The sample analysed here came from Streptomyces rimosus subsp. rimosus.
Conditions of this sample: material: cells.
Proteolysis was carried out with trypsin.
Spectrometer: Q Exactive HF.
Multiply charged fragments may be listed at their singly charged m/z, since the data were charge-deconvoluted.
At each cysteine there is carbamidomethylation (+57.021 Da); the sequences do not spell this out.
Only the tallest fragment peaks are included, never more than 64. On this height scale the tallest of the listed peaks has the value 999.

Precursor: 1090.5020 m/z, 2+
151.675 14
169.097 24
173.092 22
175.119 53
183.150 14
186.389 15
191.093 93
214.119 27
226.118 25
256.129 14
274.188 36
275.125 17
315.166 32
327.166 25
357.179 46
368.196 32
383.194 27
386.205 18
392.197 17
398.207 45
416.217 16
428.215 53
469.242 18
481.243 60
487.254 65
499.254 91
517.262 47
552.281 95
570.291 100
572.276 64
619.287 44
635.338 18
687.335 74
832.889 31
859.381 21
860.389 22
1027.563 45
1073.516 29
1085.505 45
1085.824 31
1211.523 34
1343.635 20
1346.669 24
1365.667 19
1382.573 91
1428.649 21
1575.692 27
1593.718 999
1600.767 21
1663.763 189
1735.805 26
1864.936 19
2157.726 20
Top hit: ATTTAAAPLGDTSYGDAEGGPEK
P(correct): 90%
Mass error: -1.0 ppm | Share of listed intensity explained: 31% | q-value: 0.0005 | Source protein: RNA polymerase sigma factor SigA (hrdB1, A0ABY3Z1X8) | Location: 108-130 | Organism: Streptomyces rimosus | Neutral mass: 2178.989 Da | Order not fixed by the main ion series: A1-T2, T3-A6, A7-L9, G10-Y14, G15-D16, A17-E18, G19-K23
Peak assignments:
151.675 14 unknown
169.097 24 unknown
173.092 22 b2
175.119 53 unknown
183.150 14 unknown
186.389 15 unknown
191.093 93 unknown
214.119 27 AAA internal
226.118 25 unknown
256.129 14 b3-H2O
274.188 36 unknown
275.125 17 unknown
315.166 32 TAAA internal
327.166 25 unknown
357.179 46 b4-H2O
368.196 32 unknown
383.194 27 PLGD internal
386.205 18 unknown
392.197 17 unknown
398.207 45 unknown
416.217 16 unknown
428.215 53 b5-H2O
469.242 18 y5-H2O
481.243 60 unknown
487.254 65 y5
499.254 91 b6-H2O
517.262 47 b6
552.281 95 unknown
570.291 100 b7-H2O
572.276 64 unknown
619.287 44 unknown
635.338 18 unknown
687.335 74 y7
832.889 31 unknown
859.381 21 y9
860.389 22 y9 iso1
1027.563 45 unknown
1073.516 29 unknown
1085.505 45 unknown
1085.824 31 unknown
1211.523 34 unknown
1343.635 20 unknown
1346.669 24 unknown
1365.667 19 unknown
1382.573 91 y14
1428.649 21 unknown
1575.692 27 y16-NH3
1593.718 999 unknown
1600.767 21 unknown
1663.763 189 y17
1735.805 26 unknown
1864.936 19 unknown
2157.726 20 unknown